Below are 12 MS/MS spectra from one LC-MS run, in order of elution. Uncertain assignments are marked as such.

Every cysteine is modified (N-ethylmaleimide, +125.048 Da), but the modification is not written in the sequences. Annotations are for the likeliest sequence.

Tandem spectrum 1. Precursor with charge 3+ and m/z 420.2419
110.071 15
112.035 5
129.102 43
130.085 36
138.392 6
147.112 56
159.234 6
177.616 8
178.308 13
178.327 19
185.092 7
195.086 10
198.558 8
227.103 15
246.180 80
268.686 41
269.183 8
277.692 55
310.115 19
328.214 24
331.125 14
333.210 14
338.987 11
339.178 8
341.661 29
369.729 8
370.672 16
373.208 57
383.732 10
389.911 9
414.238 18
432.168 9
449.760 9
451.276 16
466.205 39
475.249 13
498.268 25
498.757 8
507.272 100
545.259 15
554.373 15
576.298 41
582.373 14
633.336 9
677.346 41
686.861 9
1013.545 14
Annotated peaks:
147.112: y1 +K
246.180: y2 +V
475.249: y4 +ND
576.298: y5 +T
677.346: y6 +T
339.178: y6^2+
582.373: b5
449.760: b8^2+ +TTN
1013.545: b9 +D
507.272: b9^2+
129.102: y1-H2O
130.085: y1-NH3
451.276: b4-H2O
333.210: b6-H2O^2+
383.732: b7-H2O^2+
498.268: b9-H2O^2+
498.757: b9-NH3^2+
554.373: a5
414.238: prec-H2O^3+
185.092: int PS
331.125: int TND
Interpretation: RKPSLTTNDVK
Match probability: 0.95
Error: -0.2 ppm
Matched intensity: 56%

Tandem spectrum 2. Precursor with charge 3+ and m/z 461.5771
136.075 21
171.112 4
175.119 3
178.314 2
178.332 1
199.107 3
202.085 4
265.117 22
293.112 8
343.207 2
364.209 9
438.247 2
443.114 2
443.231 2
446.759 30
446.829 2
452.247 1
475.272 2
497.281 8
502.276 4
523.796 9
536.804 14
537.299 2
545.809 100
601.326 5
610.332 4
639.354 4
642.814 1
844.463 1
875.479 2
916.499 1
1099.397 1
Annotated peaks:
175.119: y1 +R
343.207: y3 +PA
639.354: y6 +PAQ
446.759: y8^2+ +PR
497.281: y9^2+ +T
545.809: y10^2+ +P
364.209: y10^3+
610.332: y11^2+ +E
293.112: b2 +YE
875.479: y8-NH3
438.247: y8-NH3^2+
536.804: y10-H2O^2+
537.299: y10-NH3^2+
601.326: y11-H2O^2+
265.117: a2
171.112: int PT-CO
199.107: int PT
136.075: immonium Y
Interpretation: YEPTPRPAQPAR
Match probability: 0.99
Error: -0.6 ppm
Matched intensity: 88%

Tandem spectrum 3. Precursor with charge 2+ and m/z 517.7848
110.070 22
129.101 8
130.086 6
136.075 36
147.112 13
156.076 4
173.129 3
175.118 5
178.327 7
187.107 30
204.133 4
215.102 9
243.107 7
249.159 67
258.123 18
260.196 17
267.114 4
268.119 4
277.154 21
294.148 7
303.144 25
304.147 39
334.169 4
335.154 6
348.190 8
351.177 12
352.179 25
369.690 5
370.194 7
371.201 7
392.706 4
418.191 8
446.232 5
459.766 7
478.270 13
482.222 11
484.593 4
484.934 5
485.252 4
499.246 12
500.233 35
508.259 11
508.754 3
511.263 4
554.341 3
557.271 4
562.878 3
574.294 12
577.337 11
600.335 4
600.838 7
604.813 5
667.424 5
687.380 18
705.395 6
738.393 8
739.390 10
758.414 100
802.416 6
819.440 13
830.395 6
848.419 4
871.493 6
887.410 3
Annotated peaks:
147.112: y1 +K
446.232: y4 +NNA
574.294: y5 +Q
687.380: y6 +L
758.414: y7 +A
871.493: y8 +I
277.154: b2 +YI
348.190: b3 +A
129.101: y1-H2O
130.086: y1-NH3
557.271: y5-NH3
371.201: y7-NH3^2+
249.159: a2
136.075: immonium Y
Interpretation: YIALQNNAK
Match probability: 0.95
Error: -0.6 ppm
Matched intensity: 39%

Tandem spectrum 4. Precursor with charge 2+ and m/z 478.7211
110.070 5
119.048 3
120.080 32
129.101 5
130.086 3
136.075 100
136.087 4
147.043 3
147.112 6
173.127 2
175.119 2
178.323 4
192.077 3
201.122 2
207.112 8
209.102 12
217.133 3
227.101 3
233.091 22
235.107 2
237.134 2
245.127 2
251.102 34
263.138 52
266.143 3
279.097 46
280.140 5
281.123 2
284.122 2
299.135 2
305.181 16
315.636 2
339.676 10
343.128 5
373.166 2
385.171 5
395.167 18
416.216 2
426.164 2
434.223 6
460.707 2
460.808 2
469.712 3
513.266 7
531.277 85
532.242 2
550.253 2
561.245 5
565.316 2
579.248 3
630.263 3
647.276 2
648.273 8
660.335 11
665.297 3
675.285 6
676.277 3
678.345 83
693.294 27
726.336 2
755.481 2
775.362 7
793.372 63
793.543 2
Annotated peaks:
147.112: y1 +K
305.181: y3 +GT
434.223: y4 +E
531.277: y5 +P
266.143: y5^2+
678.345: y6 +F
339.676: y6^2+
793.372: y7 +D
279.097: b2 +YD
426.164: b3 +F
129.101: y1-H2O
130.086: y1-NH3
416.216: y4-H2O
209.102: y4-NH3^2+
513.266: y5-H2O
660.335: y6-H2O
775.362: y7-H2O
251.102: a2
469.712: prec-H2O^2+
217.133: int FP-CO
227.101: int PE
245.127: int FP
284.122: int PEG
385.171: int PEGT
120.080: immonium F
136.075: immonium Y
Interpretation: YDFPEGTK
Match probability: 0.95
Error: -1.1 ppm
Matched intensity: 71%

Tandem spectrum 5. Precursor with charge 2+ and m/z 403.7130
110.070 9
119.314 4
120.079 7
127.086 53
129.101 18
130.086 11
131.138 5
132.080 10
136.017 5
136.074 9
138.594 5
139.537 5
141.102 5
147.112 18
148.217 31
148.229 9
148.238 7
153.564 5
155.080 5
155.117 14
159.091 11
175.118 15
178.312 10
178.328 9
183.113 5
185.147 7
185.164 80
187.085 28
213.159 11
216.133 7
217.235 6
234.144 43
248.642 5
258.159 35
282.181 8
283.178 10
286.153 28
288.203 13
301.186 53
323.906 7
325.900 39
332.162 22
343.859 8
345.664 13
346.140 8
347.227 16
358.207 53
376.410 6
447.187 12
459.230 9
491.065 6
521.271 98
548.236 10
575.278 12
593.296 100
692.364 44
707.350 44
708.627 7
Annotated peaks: no ion series assigned
Interpretation: unassigned

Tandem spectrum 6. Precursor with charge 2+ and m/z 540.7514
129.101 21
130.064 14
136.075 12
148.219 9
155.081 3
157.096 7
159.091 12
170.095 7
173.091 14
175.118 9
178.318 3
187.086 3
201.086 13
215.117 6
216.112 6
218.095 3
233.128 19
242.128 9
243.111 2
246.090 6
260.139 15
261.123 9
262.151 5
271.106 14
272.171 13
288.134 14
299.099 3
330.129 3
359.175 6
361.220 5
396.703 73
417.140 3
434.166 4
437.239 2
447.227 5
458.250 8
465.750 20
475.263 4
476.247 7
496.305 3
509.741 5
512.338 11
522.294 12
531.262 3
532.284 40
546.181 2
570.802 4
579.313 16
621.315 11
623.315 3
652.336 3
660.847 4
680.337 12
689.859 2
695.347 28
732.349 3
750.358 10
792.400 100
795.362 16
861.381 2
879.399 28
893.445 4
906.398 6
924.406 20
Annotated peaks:
175.118: y1 +R
262.151: y2 +S
361.220: y3 +V
476.247: y4 +D
623.315: y5 +F
680.337: y6 +G
795.362: y7 +D
924.406: y8 +E
157.096: b2 +GV
129.101: a2
Interpretation: GVEDGFDVSR
Match probability: 0.90
Error: -0.1 ppm
Matched intensity: 14%

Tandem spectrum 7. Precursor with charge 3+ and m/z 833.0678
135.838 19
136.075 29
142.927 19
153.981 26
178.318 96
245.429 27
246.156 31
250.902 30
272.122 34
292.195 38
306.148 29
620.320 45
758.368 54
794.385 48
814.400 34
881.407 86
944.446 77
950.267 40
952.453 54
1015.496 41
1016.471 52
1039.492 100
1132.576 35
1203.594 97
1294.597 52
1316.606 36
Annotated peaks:
620.320: y5
794.385: y7 +SS
881.407: y8 +S
952.453: y9 +A
1039.492: y10 +S
1294.597: y13 +PSA
1132.576: b12
1203.594: b13 +A
Interpretation: ASSSSSSTRPLAAPSASASSSSNPFR
Match probability: 0.90
Error: -1.0 ppm
Matched intensity: 42%

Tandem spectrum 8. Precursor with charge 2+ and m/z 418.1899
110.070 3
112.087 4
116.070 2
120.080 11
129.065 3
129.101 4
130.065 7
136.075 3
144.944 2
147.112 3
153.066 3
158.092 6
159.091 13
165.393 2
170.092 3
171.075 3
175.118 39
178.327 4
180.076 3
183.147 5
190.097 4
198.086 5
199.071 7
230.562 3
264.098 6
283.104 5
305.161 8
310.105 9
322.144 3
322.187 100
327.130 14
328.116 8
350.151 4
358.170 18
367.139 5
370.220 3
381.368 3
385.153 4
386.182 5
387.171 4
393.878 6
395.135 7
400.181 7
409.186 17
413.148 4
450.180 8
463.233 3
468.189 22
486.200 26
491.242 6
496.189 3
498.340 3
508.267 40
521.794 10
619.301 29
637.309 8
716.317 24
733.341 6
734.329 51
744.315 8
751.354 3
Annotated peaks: no ion series assigned
Interpretation: unassigned

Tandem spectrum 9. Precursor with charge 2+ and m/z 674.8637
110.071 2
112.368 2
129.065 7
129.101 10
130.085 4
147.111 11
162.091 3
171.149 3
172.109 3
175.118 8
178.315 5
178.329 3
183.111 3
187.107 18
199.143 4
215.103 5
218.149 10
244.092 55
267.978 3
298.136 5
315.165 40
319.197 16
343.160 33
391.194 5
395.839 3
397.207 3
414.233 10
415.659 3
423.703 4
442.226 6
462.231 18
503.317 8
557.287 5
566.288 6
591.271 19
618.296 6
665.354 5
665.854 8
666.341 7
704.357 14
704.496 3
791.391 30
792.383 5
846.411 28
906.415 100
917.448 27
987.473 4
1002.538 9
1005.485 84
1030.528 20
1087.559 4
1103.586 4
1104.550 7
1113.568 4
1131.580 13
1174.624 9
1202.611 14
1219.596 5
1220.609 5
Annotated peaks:
147.111: y1 +K
218.149: y2 +A
319.197: y3 +T
503.317: y5 +AI
618.296: b5
846.411: b7 +LD
423.703: b7^2+
917.448: b8 +A
1030.528: b9 +I
1131.580: b10 +T
566.288: b10^2+
1202.611: b11 +A
129.101: y1-H2O
130.085: y1-NH3
1174.624: y11-H2O
1113.568: b10-H2O
557.287: b10-H2O^2+
1002.538: a9
1103.586: a10
665.854: prec-H2O^2+
666.341: prec-NH3^2+
Interpretation: RGQFELDAITAK
Match probability: 0.90
Error: -1.3 ppm
Matched intensity: 30%
Likely also present: GADVVDSLEASER, charge 2, m/z 674.32; its peaks: b2 129.065, y1 175.118, b3 244.092, b4 343.160, y3 391.194, b5 442.226, y4 462.231, y5 591.271, y6 704.357, y7 791.391, y8 906.415, y9 1005.485, y10 1104.550

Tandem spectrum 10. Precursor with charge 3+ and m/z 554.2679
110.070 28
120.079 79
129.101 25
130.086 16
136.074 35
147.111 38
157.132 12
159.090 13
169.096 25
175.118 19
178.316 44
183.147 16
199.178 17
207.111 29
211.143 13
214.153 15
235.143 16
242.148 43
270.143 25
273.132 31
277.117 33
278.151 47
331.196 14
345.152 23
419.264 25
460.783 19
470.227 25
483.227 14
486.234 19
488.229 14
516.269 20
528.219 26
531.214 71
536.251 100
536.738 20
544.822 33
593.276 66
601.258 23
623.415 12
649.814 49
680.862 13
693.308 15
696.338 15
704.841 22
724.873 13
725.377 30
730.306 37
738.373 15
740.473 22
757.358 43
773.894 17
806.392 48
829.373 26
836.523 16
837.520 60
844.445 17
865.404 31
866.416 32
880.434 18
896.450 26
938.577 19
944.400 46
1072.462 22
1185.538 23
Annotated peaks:
175.118: y1 +R
486.234: y4 +SHS
601.258: y5 +D
730.306: y6 +E
829.373: y7 +V
944.400: y8 +D
1072.462: y9 +Q
536.738: y9^2+
1185.538: y10 +L
593.276: y10^2+
649.814: y11^2+ +I
757.358: y13^2+ +SQ
528.219: y9-NH3^2+
704.841: y12-H2O^2+
345.152: b3-H2O
207.111: a2
110.070: immonium H
120.079: immonium F
Interpretation: FSQILQDVEDSHSR
Match probability: 0.99
Error: -2.0 ppm
Matched intensity: 33%

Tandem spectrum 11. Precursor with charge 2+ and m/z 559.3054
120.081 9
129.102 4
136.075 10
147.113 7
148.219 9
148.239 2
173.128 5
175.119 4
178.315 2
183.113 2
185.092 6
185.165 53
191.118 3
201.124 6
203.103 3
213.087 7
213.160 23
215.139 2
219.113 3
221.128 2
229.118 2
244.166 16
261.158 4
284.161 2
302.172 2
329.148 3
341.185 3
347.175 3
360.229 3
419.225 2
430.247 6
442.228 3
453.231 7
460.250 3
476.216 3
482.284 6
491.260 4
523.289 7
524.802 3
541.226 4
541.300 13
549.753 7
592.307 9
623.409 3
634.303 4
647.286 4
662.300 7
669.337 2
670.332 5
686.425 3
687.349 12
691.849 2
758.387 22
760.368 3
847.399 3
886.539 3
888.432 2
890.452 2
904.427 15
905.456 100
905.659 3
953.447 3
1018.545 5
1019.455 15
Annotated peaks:
147.113: y1 +K
244.166: y2 +P
430.247: y3 +W
687.349: y5 +QE
758.387: y6 +A
905.456: y7 +F
453.231: y7^2+
1018.545: y8 +I
213.160: b2 +VI
360.229: b3 +F
129.102: y1-H2O
669.337: y5-H2O
888.432: y7-NH3
185.165: a2
191.118: int FA-CO
219.113: int FA
329.148: int AQE
347.175: int FAQ
476.216: int FAQE
120.081: immonium F
Interpretation: VIFAQEWPK
Match probability: 0.98
Error: -0.5 ppm
Matched intensity: 58%

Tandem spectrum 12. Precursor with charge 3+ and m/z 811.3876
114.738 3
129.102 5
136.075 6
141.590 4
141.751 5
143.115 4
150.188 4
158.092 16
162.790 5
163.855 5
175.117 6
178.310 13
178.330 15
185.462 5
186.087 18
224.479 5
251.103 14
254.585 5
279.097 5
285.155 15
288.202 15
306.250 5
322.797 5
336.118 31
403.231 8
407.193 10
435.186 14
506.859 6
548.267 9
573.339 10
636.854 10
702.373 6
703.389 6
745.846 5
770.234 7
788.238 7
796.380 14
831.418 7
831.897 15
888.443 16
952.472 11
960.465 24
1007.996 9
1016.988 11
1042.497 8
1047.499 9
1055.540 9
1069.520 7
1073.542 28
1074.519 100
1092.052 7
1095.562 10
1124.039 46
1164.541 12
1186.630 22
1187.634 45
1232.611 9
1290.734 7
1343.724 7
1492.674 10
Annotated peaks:
548.267: y9^2+
1232.611: y10 +H
1492.674: y12 +ME
796.380: y13^2+ +V
831.897: y14^2+ +A
888.443: y15^2+ +L
952.472: y16^2+ +Q
1016.988: y17^2+ +E
1074.519: y18^2+ +D
1124.039: y19^2+ +V
186.087: b2 +NA
285.155: b3 +V
129.102: y1-H2O
1007.996: y17-H2O^2+
158.092: a2
136.075: immonium Y
Interpretation: NAVDEQLAVMEHPDM(ox)YIEALK
Match probability: 0.90
Other candidates: NAVDEQLAVM(ox)EHPDMYIEALK (0.05)
Error: +0.4 ppm
Matched intensity: 41%

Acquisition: The study covers Yarrowia lipolytica and Rhodotorula toruloides. Sample details: strain: IFO0880; material: cells; method: label-free data-dependent acquisition, Orbitrap Fusion Lumos. Enzyme: trypsin. MS/MS fragmentation: HCD.